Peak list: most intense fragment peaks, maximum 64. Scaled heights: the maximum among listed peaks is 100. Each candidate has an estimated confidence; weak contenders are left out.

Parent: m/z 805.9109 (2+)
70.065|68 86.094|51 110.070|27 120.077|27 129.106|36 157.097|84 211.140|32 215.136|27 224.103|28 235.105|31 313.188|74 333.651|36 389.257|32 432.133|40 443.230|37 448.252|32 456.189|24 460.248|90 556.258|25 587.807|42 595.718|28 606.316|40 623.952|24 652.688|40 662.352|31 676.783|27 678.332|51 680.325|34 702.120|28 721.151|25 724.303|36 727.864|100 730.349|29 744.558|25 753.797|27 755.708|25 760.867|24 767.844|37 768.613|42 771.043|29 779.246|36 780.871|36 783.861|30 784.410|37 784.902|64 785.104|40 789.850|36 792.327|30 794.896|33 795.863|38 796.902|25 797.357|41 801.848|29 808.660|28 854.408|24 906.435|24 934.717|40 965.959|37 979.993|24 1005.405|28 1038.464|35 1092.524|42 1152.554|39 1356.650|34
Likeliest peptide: (+43.01)-LVGFLDDEQGPIHK [25%]
Assigned peaks: y9 at 1038.464; y12^2+ at 678.332; y13^2+ at 727.864; b1 at 157.097; b3 at 313.188; b4 at 460.248; y6-NH3 at 662.352; y8-NH3 at 906.435; parent-H2O^2+ at 796.902; P immonium at 70.065; L/I immonium at 86.094; H immonium at 110.070

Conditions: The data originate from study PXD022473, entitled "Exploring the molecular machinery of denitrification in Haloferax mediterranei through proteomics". Organism(s): Haloferax mediterranei ATCC 33500. Recorded for this sample: strain: R-4 (ATCC 33500); material: membrane fraction (detergent micelles); genotype: wild type; treatment: anaerobic with 50 mM nitrate (denitrifying); time: 6 days anaerobic incubation; medium: 20% salt water with 0.5% yeast extract; extract: Triton X-100 solubilised membrane proteins; method: reversed-phase peptide LC, positive ESI QTOF, Auto MS/MS. Digested with trypsin. Ion dissociation was performed by CID.